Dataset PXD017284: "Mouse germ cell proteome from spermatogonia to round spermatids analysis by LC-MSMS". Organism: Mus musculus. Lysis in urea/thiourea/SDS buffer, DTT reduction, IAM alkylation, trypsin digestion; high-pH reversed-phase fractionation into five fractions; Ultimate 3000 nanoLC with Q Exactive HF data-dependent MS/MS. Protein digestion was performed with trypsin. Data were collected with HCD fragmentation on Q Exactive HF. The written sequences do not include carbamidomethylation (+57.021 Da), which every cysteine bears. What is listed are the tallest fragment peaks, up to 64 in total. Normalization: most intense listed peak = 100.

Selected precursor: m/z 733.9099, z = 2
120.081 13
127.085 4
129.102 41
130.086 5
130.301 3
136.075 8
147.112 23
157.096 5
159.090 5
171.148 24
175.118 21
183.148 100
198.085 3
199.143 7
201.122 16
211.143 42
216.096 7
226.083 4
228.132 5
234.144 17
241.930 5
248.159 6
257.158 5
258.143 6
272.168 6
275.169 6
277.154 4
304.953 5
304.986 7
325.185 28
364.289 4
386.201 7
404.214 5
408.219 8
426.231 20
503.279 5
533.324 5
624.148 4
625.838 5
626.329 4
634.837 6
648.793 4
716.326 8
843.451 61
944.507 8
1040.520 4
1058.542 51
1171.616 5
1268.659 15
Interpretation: VVPINTPTAAVEQK [0.99]
Chemical formula: C65H111N17O21
Calculated monoisotopic mass: 1465.8140 Da
Precursor error: -6.0 ppm
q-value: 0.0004
Protein: tRNA (34-2'-O)-methyltransferase regulator WDR6 (Wdr6, Q99ME2)
Protein's organism: Mus musculus
Observed mass: 1465.805 Da
Order not shown by the fragments: N5-T6, P7-A10
Peak annotations: y1 (147.112), y2 (275.169), y3 (404.214), y4 (503.279), y8 (843.451), y10 (1058.542), y11 (1171.616), y12(2+) (634.837), b2 (199.143), y1-18 (129.102), y1-17 (130.086), y2-18 (257.158), y2-17 (258.143), y3-18 (386.201), y12-18(2+) (625.838), y12-17(2+) (626.329), a2 (171.148), int. PIN (325.185), int. PINT (426.231)